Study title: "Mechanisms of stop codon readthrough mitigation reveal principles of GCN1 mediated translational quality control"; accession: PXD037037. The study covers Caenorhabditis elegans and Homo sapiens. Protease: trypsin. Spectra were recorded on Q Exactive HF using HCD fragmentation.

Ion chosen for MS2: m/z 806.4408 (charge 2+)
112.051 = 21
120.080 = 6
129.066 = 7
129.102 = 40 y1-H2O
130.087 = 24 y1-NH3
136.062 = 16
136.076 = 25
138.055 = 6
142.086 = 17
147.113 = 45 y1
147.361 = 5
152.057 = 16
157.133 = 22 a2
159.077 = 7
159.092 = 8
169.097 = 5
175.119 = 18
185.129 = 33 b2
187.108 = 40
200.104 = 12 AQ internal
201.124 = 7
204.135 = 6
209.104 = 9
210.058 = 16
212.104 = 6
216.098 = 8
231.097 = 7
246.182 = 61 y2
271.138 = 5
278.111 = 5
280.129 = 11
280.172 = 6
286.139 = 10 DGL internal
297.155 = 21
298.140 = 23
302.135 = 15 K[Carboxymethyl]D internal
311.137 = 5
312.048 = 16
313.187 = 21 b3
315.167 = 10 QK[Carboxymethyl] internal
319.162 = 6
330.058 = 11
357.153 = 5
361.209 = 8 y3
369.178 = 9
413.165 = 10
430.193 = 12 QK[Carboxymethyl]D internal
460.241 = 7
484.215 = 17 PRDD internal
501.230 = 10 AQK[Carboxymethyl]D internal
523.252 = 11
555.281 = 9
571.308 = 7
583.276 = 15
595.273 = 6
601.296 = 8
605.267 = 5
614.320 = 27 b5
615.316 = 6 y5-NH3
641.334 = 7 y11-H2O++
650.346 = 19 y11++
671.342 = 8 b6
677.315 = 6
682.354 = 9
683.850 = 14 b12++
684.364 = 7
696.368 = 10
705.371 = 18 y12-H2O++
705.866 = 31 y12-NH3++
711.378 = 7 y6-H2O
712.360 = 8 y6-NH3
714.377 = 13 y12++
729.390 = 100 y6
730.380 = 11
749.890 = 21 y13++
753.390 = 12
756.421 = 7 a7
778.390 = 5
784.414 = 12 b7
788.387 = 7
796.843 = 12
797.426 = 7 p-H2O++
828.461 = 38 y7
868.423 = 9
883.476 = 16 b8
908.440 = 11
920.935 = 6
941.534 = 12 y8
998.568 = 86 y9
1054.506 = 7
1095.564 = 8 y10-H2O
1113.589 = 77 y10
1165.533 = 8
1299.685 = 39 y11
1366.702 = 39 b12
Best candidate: LAQK[Carboxymethyl]DGLVPRDDVK, 0.75
Neutral mass: 1610.867 Da